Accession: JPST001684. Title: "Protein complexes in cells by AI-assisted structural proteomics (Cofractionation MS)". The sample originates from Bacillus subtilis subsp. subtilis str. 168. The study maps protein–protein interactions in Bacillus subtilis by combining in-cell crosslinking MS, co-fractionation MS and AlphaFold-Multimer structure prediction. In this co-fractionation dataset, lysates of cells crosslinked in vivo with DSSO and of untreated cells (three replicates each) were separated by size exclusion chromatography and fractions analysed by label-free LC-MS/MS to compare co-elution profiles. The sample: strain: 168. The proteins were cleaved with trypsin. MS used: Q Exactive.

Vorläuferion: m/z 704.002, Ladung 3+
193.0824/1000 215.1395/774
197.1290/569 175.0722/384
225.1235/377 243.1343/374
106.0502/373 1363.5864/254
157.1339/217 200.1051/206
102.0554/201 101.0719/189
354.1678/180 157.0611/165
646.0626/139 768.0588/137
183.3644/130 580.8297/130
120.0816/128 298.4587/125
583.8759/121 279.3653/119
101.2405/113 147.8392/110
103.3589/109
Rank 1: EIESTLQDEADRFAQALSS (0.60)
Neutral mass: 2108.984 Da
Labelled peaks:
193.0824/1000[y2+] 215.1395/774[a2+]
197.1290/569[none] 175.0722/384[y2-H2O+]
225.1235/377[b2-H2O+] 243.1343/374[b2+]
106.0502/373[y1+] 1363.5864/254[none]
157.1339/217[none] 200.1051/206[int AQ]
102.0554/201[a1+] 101.0719/189[imm(Q)]
354.1678/180[b3-H2O+] 157.0611/165[none]
646.0626/139[none] 768.0588/137[none]
183.3644/130[none] 580.8297/130[none]
120.0816/128[imm(F)] 298.4587/125[none]
583.8759/121[none] 279.3653/119[none]
101.2405/113[none] 147.8392/110[none]
103.3589/109[none]